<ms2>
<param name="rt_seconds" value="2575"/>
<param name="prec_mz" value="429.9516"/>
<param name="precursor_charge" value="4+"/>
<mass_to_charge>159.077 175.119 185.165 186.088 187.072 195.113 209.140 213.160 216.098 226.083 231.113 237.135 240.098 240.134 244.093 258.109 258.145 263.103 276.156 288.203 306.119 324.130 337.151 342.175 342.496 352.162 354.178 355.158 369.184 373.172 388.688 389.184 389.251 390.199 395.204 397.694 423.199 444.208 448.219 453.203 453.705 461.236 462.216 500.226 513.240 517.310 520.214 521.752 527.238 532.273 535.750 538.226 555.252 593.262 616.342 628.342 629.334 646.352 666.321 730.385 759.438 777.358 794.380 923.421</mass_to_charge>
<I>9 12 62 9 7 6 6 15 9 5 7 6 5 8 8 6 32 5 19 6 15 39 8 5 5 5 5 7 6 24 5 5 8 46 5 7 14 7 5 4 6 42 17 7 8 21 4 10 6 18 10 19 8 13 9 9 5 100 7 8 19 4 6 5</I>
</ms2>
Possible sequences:
1. GEHVDKQEFDAANEK: 99%
Mods: none | Elemental formula: C72H109N21O28 | Theoretical neutral mass: 1715.7751 Da | Mass error: +1.3 ppm | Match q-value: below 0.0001 | Species: Ruegeria pomeroyi | Residues whose order the peaks leave open: G1-E2, E14-K15
Assigned peaks: y2 +EK = 276.156 | y3 +N = 390.199 | y4 +A = 461.236 | y5 +A = 532.273 | b2 +GE = 187.072 | b3 +H = 324.130 | b4 +V = 423.199 | b5 +D = 538.226 | b6 +K = 666.321 | b7 +Q = 794.380 | b7++ = 397.694 | b8 +E = 923.421 | b8++ = 462.216 | b9++ +F = 535.750 | b10++ +D = 593.262 | y2-H2O = 258.145 | y3-NH3 = 373.172 | y4-NH3 = 444.208 | b3-H2O = 306.119 | b5-H2O = 520.214 | b7-NH3 = 777.358 | b7-H2O++ = 388.688 | b7-NH3++ = 389.184 | b8-NH3++ = 453.705 | b9-NH3++ = 527.238 | a2 = 159.077 | a4 = 395.204 | int. AN = 186.088 | int. HV-CO = 209.140 | int. NE-CO = 216.098 | int. NE-H2O = 226.083 | int. HV = 237.135 | int. QE-H2O = 240.098 | int. NE = 244.093 | int. QE = 258.109 | int. FD = 263.103 | int. HVD = 352.162
Likely also present: VIEQTIR/2 at m/z 429.76, with y1 = 175.119 | b2 = 213.160 | y2 = 288.203 | y3 = 389.251 | y4 = 517.310 | y5 = 646.352 | y6 = 759.438

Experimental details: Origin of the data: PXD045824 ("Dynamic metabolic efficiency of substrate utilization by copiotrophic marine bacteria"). Species in the dataset: Alteromonas macleodii and Ruegeria pomeroyi DSS-3. The sample: strain: DSS-3; material: cells; medium: acetate. Enzymatic digestion was performed using trypsin. The peptides were measured on Orbitrap Fusion.